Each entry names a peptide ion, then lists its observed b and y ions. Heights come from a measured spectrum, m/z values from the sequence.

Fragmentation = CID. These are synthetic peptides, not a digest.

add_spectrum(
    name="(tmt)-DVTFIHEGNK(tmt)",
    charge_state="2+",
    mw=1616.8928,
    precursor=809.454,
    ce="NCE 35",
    productMz=np.array([692.382, 547.340, 676.383, 1071.567, 926.526, 1174.642, 345.197, 942.525, 545.313, 1073.594, 444.266, 1273.710, 376.276, 813.442, 637.359, 1242.632, 490.319, 407.224, 1128.589, 537.301, 587.825, 621.819, 471.766, 536.287, 564.798]),
    intensity=np.array([100, 70, 52, 36, 35, 33, 31, 28, 25, 25, 21, 18, 16, 9, 8, 8, 7, 6, 4, 2, 2, 2, 1, 1, 1]),
    ann=["b4", "y3", "y4", "b7", "y6", "y8", "b1", "b6", "b3", "y7", "b2", "y9", "y1", "y5", "y9++", "b9", "y2", "y5++", "b8", "y7++", "y8++", "b9++", "b6++", "b7++", "b8++"]
)

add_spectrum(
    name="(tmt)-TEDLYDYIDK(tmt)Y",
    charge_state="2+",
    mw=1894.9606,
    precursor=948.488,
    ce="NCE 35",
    productMz=np.array([539.339, 575.287, 930.513, 966.462, 857.951, 1357.636, 1321.688, 654.366, 767.450, 851.435, 688.371, 1045.540, 1208.604, 460.260, 1129.525, 1242.609, 1436.715, 718.861, 331.218, 1565.757]),
    intensity=np.array([100, 92, 87, 82, 81, 74, 53, 33, 29, 20, 19, 19, 18, 16, 16, 14, 8, 7, 6, 4]),
    ann=["y2", "b3", "y5", "b6", "b10++", "b9", "y8", "y3", "y4", "b5", "b4", "y6", "y7", "b2", "b7", "b8", "y9", "y9++", "b1", "y10"]
)

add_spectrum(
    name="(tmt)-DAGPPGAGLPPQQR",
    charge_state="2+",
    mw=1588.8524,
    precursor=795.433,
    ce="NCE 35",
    productMz=np.array([965.525, 625.342, 1117.611, 1245.670, 345.197, 473.256, 1174.633, 852.441, 416.234, 1020.559, 724.383, 559.309, 570.308, 923.506, 528.289, 866.484, 738.426, 1415.748, 1062.578, 510.783, 1287.689, 667.361, 303.178]),
    intensity=np.array([100, 97, 42, 39, 34, 33, 33, 29, 22, 19, 14, 13, 11, 10, 9, 8, 6, 5, 4, 3, 3, 2, 1]),
    ann=["b9", "y5", "y11", "y13", "b1", "b3", "y12", "b8", "b2", "y10", "b6", "y11++", "b4", "y9", "y4", "y8", "y6", "b13", "b10", "y10++", "b12", "b5", "y2"]
)

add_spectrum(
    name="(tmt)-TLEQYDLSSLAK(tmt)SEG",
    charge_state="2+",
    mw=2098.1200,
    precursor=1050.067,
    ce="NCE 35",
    productMz=np.array([979.493, 904.514, 1012.551, 1120.641, 1007.557, 701.403, 573.345, 920.525, 720.409, 1235.668, 864.466, 1398.731, 649.372, 1092.578, 948.030, 1526.790, 833.493, 444.302, 1179.609, 1450.763, 1655.833, 331.218, 1379.726, 1266.641, 1768.917, 828.420, 884.962, 618.338, 763.899, 460.766]),
    intensity=np.array([100, 91, 78, 75, 42, 31, 30, 30, 27, 27, 24, 21, 19, 19, 18, 16, 13, 12, 12, 12, 10, 8, 8, 7, 6, 4, 4, 2, 2, 1]),
    ann=["b6", "b12++", "b14++", "y9", "y8", "b4", "b3", "y7", "y5", "y10", "b5", "y11", "y4", "b7", "b13++", "y12", "y6", "b2", "b8", "b11", "y13", "b1", "b10", "b9", "y14", "y13++", "y14++", "y10++", "y12++", "y7++"]
)

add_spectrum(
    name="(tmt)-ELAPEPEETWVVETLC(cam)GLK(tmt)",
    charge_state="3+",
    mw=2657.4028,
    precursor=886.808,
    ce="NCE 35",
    productMz=np.array([706.412, 376.276, 546.381, 920.544, 819.496, 543.334, 769.429, 1049.586, 489.360, 866.482, 1148.655, 1510.763, 767.929, 1411.694, 1609.831, 359.213, 472.297, 832.450, 995.525, 1124.567, 1225.615, 1247.723, 624.365, 717.405, 1010.019, 1094.064, 1738.874]),
    intensity=np.array([100, 85, 62, 44, 33, 23, 21, 21, 15, 10, 10, 10, 8, 8, 8, 5, 5, 5, 5, 5, 5, 5, 3, 3, 3, 3, 3]),
    ann=["y4", "y1", "y3", "y6", "y5", "b3", "b5", "y7", "y2", "b6", "y8", "b11", "y11++", "b10", "b12", "b1", "b2", "y12++", "b7", "b8", "b9", "y9", "y9++", "y10++", "y15++", "y17++", "b13"]
)

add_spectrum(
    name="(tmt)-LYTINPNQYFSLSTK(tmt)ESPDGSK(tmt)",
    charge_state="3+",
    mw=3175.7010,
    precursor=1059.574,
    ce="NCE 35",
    productMz=np.array([1329.197, 1172.115, 520.329, 834.492, 1179.641, 1229.137, 1417.734, 376.276, 720.449, 1285.679, 819.441, 607.365, 1271.683, 1336.710, 732.409, 1045.588, 1173.646, 931.545, 948.484, 1223.157, 1305.741, 1336.203, 1493.821, 506.318, 1002.538, 747.414, 1115.120, 343.254, 847.472, 1401.224, 474.745, 703.898, 803.956, 1357.708, 653.374, 921.006, 1066.567, 1123.589, 1406.789, 1483.778, 1683.894, 1693.937, 463.308, 635.356, 1570.810, 1606.905, 1841.006]),
    intensity=np.array([100, 53, 43, 39, 35, 35, 31, 29, 22, 22, 20, 18, 18, 18, 16, 16, 16, 14, 14, 14, 14, 14, 14, 12, 12, 10, 10, 8, 8, 8, 6, 6, 6, 6, 4, 4, 4, 4, 4, 4, 4, 4, 2, 2, 2, 2, 2]),
    ann=["b19++", "y17++", "y3", "b5", "b16++", "y18++", "y21++", "y1", "b4", "y19++", "y6", "b3", "b18++", "b9", "y5", "b7", "b8", "b6", "y7", "b17++", "y8", "y20++", "y10", "b2", "y14++", "y10++", "b15++", "b1", "y12++", "b21++", "y7++", "y9++", "y11++", "b20++", "y8++", "y13++", "y15++", "y16++", "y9", "b10", "b12", "y12", "y2", "y4", "b11", "y11", "y13"]
)

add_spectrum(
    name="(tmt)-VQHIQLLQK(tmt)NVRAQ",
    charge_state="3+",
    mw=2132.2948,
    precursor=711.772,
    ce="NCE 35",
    productMz=np.array([903.039, 839.010, 594.356, 418.253, 474.795, 587.326, 831.017, 457.297, 770.480, 595.366, 329.239, 773.995, 944.584, 593.367, 649.909, 1072.642, 473.283, 880.551, 835.499, 297.682, 374.215, 536.825, 994.120, 531.337, 948.583, 354.224, 958.602, 1061.667, 1185.727, 1189.725, 1426.869, 1298.811, 713.938]),
    intensity=np.array([100, 77, 68, 64, 45, 40, 38, 34, 34, 30, 26, 26, 26, 23, 21, 19, 17, 17, 15, 13, 13, 13, 13, 11, 11, 9, 9, 9, 9, 9, 9, 6, 2]),
    ann=["y13++", "y12++", "b3", "b5++", "b6++", "y5", "b10++", "b2", "y11++", "b8++", "b1", "b9++", "y6", "y8++", "y9++", "y7", "y4", "b11++", "b5", "b3++", "y3", "y7++", "b13++", "b7++", "b6", "b4++", "b12++", "b7", "y8", "b8", "y10", "y9", "y10++"]
)

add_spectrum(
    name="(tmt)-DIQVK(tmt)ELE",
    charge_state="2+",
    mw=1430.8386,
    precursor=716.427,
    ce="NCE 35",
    productMz=np.array([586.340, 642.900, 521.837, 345.197, 1087.656, 747.445, 685.408, 974.572, 846.513, 458.281, 487.790]),
    intensity=np.array([100, 64, 29, 24, 19, 18, 15, 14, 12, 11, 2]),
    ann=["b3", "b7++", "b5++", "b1", "y7", "y4", "b4", "y6", "y5", "b2", "y6++"]
)